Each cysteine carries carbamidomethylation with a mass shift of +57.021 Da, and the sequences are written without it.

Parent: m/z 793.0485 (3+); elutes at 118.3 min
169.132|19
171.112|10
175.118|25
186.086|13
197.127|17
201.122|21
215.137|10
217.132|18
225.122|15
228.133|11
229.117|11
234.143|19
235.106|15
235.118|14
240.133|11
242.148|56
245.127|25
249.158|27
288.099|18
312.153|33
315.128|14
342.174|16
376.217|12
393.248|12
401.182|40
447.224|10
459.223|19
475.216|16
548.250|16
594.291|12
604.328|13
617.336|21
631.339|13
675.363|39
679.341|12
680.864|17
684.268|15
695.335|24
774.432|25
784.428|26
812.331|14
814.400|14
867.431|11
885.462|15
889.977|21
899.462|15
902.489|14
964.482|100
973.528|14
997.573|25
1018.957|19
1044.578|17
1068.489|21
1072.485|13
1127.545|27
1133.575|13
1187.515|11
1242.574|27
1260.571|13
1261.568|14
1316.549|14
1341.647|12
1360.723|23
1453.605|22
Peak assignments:
y1: 175.118
y5: 684.268
y6: 812.331
y8: 1072.485
y9: 1187.515
y10: 1316.549
y11: 1453.605
y16 2+: 1018.957
y17 2+: 1068.489
b2: 242.148
b2-NH3: 225.122
Call: LQVNQVEIHEDFIQSCFDR (confidence 99%)
Modifications: only the fixed ones; Calculated mass: 2376.1168 Da; Matched intensity: 18%; Cleavages seen: 9 of 18; Taxon: Sparus aurata; Measured neutral mass: 2376.124 Da; Order taken from the database: L1-Q2, N4-I8, F12-I13, S15-D18
Likely also present: LGGEVACLVAGTNCAQVAEQISK, 3+, precursor 792.39. Ions: b2 171.112, b3 228.133, y2 234.143, y5 604.328, y6 675.363, y7 774.432, b9 899.462, y8 902.489, y9 973.528

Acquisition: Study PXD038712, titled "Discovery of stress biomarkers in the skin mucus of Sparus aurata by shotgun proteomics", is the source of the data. Sample organism: Sparus aurata. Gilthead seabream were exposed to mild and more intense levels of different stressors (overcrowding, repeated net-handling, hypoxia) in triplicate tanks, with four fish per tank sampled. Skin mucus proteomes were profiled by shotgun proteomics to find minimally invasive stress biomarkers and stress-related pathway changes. The sample: material: skin mucus; treatment: repeated net-handling. Digestion: trypsin. These spectra were measured on Q Exactive.